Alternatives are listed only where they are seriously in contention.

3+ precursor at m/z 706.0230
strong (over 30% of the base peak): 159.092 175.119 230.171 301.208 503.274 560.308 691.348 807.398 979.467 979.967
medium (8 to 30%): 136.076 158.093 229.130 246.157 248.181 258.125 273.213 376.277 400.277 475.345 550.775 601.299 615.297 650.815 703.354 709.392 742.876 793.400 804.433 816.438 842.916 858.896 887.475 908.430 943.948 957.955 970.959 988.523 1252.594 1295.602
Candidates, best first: not identified
Neutral mass: 2115.047 Da

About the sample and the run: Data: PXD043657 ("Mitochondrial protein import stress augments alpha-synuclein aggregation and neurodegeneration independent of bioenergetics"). Sample species: Mus musculus. Mouse model of Parkinson disease expressing A53T alpha-synuclein was compared with the same model carrying a mild mitochondrial protein import clogger (Ant1 mutant). Detergent-insoluble fractions of spinal cord were analysed by TMT proteomics to find co-aggregating mitochondrial proteins. Sample details: material: spinal cord, Triton X-100 insoluble fraction; extract: 0.5% Triton X-100 insoluble fraction. The sample was digested using trypsin. What were the spectra measured on? Orbitrap Fusion Lumos.